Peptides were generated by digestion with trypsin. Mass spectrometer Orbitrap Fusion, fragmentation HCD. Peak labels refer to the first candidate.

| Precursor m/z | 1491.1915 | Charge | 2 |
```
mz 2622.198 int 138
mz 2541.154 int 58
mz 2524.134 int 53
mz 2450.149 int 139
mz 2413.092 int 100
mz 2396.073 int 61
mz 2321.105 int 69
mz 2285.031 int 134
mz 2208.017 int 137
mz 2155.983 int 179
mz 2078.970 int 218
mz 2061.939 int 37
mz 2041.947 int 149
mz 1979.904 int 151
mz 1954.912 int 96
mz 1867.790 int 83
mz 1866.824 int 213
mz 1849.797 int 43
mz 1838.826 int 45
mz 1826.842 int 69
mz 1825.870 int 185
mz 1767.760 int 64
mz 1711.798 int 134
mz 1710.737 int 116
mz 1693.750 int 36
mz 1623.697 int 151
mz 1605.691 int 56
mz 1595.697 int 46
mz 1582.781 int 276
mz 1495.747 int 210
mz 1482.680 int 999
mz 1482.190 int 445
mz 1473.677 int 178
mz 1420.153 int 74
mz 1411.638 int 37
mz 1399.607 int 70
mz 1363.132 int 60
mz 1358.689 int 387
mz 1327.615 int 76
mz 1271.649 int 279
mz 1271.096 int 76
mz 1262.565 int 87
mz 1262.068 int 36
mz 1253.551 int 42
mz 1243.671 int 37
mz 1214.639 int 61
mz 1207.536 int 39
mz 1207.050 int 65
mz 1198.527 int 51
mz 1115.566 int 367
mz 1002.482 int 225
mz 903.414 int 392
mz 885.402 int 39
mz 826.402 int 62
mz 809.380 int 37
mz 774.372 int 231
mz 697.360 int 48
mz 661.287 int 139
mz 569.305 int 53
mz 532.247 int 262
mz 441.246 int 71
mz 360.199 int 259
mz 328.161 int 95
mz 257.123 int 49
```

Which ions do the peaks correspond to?
ion	m/z
b3	257.123
b4	328.161
y3	360.199
b5	441.246
y5	532.247
b6	569.305
y6	661.287
b7	697.360
y7	774.372
b8-NH3	809.380
b8	826.402
y8-H2O	885.402
y8	903.414
y9	1002.482
y10	1115.566
y22-NH3(2+)	1198.527
y22(2+)	1207.050
y11	1214.639
b12-NH3	1253.551
y23-H2O(2+)	1262.068
y23-NH3(2+)	1262.565
y12	1271.649
y24(2+)	1327.615
y13	1358.689
y25(2+)	1363.132
b13	1399.607
y26-NH3(2+)	1411.638
y26(2+)	1420.153
p-H2O(2+)	1482.190
p-NH3(2+)	1482.680
y14	1495.747
y15	1582.781
a15	1595.697
b15-H2O	1605.691
b15	1623.697
b16	1710.737
y16	1711.798
b17	1767.760
y17	1825.870
a18	1838.826
b18-NH3	1849.797
b18	1866.824
y18	1954.912
b19	1979.904
y19	2041.947
b20-NH3	2061.939
b20	2078.970
y20	2155.983
b21	2208.017
y21	2285.031
b22	2321.105
y22-NH3	2396.073
y22	2413.092
b23	2450.149
y23-NH3	2524.134
y23	2541.154
b25	2622.198

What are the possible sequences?
AANALQQENSENESHSGVLVELEGDNAR
Confidence: 0.99
Could also be: none close

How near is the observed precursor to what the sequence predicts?
The calculated m/z comes out at 1491.1952, for an error of -2.5 ppm.